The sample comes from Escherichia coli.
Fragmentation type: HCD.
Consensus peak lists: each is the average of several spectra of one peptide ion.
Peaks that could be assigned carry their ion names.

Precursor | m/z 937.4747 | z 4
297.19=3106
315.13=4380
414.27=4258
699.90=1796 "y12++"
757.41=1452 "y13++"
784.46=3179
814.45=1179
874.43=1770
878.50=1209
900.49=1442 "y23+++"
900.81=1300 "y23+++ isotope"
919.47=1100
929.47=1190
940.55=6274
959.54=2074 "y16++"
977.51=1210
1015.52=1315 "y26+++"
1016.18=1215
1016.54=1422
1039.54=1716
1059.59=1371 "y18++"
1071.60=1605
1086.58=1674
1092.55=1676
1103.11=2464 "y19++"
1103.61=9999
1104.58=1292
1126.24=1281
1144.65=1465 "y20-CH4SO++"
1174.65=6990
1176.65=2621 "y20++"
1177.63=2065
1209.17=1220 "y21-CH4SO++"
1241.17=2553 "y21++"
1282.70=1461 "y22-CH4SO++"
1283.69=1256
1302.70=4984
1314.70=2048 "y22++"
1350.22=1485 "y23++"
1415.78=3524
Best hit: LAGMTGTADTEAFEFSSIYKLDTVVVPTNRPM[Oxidation]IR
Confidence: 90%
Runners-up: none
Formula: C165H264N42O53S2 | Monoisotopic mass: 3745.8695 Da | Share of listed intensity explained: 27% | Organism: Escherichia coli | Order taken from the database: L1-A8, D9-E11, S17-I18, Y19-L21, T23-R34